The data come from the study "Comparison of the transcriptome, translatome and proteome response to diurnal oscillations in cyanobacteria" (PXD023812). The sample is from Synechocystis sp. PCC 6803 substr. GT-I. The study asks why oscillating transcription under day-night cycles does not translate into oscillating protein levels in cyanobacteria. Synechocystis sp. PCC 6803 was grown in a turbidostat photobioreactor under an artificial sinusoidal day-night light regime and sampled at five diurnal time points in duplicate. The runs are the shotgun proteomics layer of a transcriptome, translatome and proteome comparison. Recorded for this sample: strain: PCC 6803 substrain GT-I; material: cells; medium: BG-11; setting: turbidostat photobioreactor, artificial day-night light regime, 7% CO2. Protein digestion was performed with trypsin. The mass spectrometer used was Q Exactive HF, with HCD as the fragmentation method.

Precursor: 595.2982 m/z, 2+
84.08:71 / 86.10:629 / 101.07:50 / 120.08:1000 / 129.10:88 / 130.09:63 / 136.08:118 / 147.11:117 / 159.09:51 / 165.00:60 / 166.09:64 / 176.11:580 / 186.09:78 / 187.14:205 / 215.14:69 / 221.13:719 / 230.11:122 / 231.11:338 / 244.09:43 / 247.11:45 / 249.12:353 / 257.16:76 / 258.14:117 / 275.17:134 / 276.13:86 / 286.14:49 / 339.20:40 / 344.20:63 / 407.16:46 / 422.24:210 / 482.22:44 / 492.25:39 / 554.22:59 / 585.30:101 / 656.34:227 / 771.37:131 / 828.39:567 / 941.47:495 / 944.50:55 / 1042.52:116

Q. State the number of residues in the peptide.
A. 10 residues.

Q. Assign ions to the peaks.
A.
- y1+ +K, 147.11
- y2+ +Q, 275.17
- y3+ +F, 422.24
- y4+ +Y, 585.30
- y5+ +A, 656.34
- y6+ +N[Deamidated], 771.37
- y7+ +G, 828.39
- y8+ +L, 941.47
- y9+ +T, 1042.52
- b2+ +FT, 249.12
- y1-H2O+, 129.10
- y1-NH3+, 130.09
- y2-H2O+, 257.16
- y2-NH3+, 258.14
- b2-H2O+, 231.11
- b3-H2O+, 344.20
- a2+, 221.13
- int(TL-CO), 187.14
- int(TL), 215.14
- int(GN[Deamidated]A), 244.09
- int(FQ), 276.13
- int(LGN[Deamidated]), 286.14
- int(GN[Deamidated]AY), 407.16
- Imm-K-NH3, 84.08
- Imm-L/I, 86.10
- Imm-Q, 101.07
- Imm-F, 120.08
- Imm-Y, 136.08

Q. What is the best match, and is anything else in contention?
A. FTLGN[Deamidated]AYFQK, almost certain, 99%

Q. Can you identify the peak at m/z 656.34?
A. The ion observed at m/z 656.34 is y5+. It represents the last 5 residues (AYFQK), charge 1+.

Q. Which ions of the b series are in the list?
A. b2.

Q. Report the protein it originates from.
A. Sll0837 protein (sll0837, P73762), residues 121 to 130.